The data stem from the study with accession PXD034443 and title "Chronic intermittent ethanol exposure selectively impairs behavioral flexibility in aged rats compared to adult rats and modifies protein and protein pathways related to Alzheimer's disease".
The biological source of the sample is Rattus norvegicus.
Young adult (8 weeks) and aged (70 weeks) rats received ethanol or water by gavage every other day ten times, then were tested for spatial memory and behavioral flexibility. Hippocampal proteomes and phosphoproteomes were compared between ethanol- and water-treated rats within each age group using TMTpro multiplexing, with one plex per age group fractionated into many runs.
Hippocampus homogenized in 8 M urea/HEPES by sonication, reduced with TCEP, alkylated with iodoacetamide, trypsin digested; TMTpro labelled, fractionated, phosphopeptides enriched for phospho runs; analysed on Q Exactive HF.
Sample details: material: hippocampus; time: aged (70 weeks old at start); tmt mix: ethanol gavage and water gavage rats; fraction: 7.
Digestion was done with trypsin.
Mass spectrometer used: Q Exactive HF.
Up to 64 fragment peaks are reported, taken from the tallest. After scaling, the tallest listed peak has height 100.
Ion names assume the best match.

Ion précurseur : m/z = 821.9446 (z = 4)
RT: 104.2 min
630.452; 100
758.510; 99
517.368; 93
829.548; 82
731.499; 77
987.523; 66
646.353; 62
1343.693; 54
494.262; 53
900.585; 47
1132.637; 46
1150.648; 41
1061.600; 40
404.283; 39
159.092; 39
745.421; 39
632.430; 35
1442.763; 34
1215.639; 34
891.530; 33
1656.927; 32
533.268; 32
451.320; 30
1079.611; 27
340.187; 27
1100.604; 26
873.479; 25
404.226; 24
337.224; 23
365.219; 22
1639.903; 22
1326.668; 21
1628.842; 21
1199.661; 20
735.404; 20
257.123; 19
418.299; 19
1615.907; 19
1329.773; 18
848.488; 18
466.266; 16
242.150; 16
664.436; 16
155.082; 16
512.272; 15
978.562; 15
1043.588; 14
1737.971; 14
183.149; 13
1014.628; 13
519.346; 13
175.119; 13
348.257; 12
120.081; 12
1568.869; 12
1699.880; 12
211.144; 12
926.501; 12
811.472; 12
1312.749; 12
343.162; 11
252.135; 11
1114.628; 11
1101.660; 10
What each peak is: y1 175.119 | y3 404.226 | y4 533.268 | y5 646.353 | y6 745.421 | y7 873.479 | y8 987.523 | y8(2+) 494.262 | y9 1100.604 | y10 1215.639 | y11 1343.693 | y12 1442.763 | y13 1628.842 | y14 1699.880 | b1 404.283 | b2 517.368 | b3 630.452 | b4 758.510 | b5 829.548 | b6 900.585 | b7 1014.628 | b8 1101.660 | b10 1329.773 | b13 1656.927 | y11-17 1326.668 | b9-17 1199.661 | b10-17 1312.749 | b12-17 1568.869 | b13-17 1639.903 | int LQ 242.150 | int QQ 257.123 | int VQD 343.162 | Imm-W 159.092
Leading candidate: (tmtpro)-VILQAANSDIQQAWVQDINQVLETQR
Reliability: 99%
Theoretical neutral mass: 3283.7485 Da; Explained intensity: 63%; Taxon: Rattus norvegicus; Precursor neutral mass: 3283.749 Da; Order taken from the database: D9-I10, T24-Q25